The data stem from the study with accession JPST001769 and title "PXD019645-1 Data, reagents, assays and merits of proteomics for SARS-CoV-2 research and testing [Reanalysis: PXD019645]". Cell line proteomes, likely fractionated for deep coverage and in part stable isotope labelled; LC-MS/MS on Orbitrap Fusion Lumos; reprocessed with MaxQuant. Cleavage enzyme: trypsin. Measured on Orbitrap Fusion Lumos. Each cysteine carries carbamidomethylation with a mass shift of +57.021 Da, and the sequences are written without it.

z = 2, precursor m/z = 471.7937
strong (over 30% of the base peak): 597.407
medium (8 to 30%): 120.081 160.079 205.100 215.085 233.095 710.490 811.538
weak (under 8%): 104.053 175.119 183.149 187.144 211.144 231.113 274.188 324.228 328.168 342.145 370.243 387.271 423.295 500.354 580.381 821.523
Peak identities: 104.053 imm M, 175.119 y1, 183.149 IP-CO internal, 205.100 a2, 211.144 IP internal, 215.085 b2-H2O, 233.095 b2, 274.188 y2, 324.228 IPL internal, 328.168 b3-H2O, 370.243 y3-NH3, 387.271 y3, 423.295 PLLV internal, 500.354 y4, 580.381 y5-NH3, 597.407 y5, 710.490 y6, 811.538 y7
Ranked matches:
1. MTIPLLVR (0.99)
Elemental formula: C43H79N11O10S; Share of listed intensity explained: 90%; Bond coverage: 7 of 7; Observed mass: 941.573 Da